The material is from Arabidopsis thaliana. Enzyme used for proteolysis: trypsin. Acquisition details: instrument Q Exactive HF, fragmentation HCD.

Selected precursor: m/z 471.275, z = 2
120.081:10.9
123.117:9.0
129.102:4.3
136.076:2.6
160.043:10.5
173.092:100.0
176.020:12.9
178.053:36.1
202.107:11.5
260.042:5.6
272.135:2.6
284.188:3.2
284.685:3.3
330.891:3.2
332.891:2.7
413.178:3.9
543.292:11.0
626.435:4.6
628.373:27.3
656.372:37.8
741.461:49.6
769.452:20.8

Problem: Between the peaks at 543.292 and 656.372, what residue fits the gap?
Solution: The observed gap, 113.080, agrees with the residue mass of leucine or isoleucine (L/I), 113.084.

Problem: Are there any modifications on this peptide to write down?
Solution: No, nothing to report.

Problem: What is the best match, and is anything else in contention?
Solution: DRTGLLLPG
Confidence: very high
Other possibilities: none

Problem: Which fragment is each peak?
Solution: 173.092 y(2), 272.135 b(2), 543.292 b(5), 656.372 b(6), 769.452 b(7), 413.178 b(4)-NH3, 628.373 a(6), 741.461 a(7)

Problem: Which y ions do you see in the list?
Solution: y2.

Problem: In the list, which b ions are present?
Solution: b2, b5, b6 and b7.

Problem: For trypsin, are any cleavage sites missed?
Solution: Yes, 1; the enzyme did not cut after R2.

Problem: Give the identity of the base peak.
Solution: m/z 173.092 is assigned as y(2), that is, the last 2 residues (PG), charge 1+.